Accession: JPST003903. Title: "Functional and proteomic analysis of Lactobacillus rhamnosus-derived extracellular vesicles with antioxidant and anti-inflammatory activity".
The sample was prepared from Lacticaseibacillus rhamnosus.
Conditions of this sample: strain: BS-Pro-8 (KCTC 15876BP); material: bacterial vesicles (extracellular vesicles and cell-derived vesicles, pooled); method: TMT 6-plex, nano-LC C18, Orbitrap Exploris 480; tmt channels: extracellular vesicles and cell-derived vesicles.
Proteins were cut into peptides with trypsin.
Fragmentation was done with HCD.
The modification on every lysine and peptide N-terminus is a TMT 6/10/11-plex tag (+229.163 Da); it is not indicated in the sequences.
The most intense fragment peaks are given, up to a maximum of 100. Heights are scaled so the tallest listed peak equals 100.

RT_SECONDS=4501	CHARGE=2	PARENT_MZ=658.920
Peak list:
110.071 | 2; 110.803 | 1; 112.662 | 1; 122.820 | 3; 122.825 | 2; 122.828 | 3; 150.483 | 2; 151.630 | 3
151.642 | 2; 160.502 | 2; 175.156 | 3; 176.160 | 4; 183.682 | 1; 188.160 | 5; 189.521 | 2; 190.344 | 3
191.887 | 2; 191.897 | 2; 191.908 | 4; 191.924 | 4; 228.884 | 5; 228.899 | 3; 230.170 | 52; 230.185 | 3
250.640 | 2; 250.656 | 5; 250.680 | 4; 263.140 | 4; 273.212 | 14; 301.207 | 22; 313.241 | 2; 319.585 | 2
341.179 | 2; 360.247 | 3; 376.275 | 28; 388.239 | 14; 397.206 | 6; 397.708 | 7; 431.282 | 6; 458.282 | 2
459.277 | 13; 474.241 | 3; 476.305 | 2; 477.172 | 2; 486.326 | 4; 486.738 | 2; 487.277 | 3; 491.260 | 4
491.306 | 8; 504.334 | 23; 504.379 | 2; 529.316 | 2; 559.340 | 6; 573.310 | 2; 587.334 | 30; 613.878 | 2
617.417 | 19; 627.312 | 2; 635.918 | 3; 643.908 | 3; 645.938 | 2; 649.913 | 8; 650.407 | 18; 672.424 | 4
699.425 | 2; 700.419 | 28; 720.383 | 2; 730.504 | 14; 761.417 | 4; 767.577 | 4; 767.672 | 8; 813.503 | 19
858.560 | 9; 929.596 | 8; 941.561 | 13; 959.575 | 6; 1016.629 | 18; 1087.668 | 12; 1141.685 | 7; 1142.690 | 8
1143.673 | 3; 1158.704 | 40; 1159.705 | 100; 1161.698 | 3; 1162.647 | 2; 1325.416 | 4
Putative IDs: {"ASAQLLQK": "99%"}
Molecular formula: C53[13C]8H107N13[15N]2O16
Calculated monoisotopic mass: 1315.8229 Da
Intensity explained: 52%
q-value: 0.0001
Stretches of unproven order: none
Peak labels: intact tag 230.170, b4 587.334, y1 376.275, b5 700.419, y2 504.334, b1 301.207, b6 813.503, y3 617.417, y7 1016.629, prec-NH3++ 650.407, b2 388.239, y4 730.504, a1 273.212, b3 459.277, b7 941.561, y5 858.560, y6 929.596, prec-H2O++ 649.913, a3 431.282, a4 559.340, a5 672.424, y2-H2O 486.326, a2 360.247